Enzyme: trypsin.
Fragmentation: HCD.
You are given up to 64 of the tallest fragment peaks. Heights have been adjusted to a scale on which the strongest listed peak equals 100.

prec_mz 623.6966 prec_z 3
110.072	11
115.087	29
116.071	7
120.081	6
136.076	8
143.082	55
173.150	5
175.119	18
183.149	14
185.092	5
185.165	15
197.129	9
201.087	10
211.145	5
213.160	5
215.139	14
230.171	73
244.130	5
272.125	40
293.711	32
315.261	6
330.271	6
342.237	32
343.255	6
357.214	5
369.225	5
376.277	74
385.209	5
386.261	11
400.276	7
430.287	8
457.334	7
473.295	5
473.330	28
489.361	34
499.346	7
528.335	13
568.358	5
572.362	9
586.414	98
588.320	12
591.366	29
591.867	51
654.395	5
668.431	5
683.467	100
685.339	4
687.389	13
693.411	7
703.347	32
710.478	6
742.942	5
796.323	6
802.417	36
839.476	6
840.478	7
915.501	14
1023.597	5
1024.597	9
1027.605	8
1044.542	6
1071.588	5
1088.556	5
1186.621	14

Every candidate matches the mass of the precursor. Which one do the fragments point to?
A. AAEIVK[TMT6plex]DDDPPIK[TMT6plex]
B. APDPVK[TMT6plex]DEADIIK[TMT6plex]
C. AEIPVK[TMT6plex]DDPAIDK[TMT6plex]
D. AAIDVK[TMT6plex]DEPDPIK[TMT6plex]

A fits best. b and y ion matches: 13 for A, 2 for B, 2 for C and 6 for D.

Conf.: confident, 99%
Peak labels:
376.277,y1
489.361,y2
586.414,y3
293.711,y3++
683.467,y4
342.237,y4++
693.411,y8++
742.942,y9++
143.082,b2
272.125,b3
385.209,b4
1071.588,b8
1186.621,b9
115.087,a2
244.130,a3
357.214,a4
183.149,int. PI-CO
185.165,int. IV-CO
201.087,int. AE
211.145,int. PI
213.160,int. IV
457.334,int. VK[TMT6plex]
473.295,int. K[TMT6plex]D
572.362,int. VK[TMT6plex]D
588.320,int. K[TMT6plex]DD
687.389,int. VK[TMT6plex]DD
703.347,int. K[TMT6plex]DDD
230.171,intact tag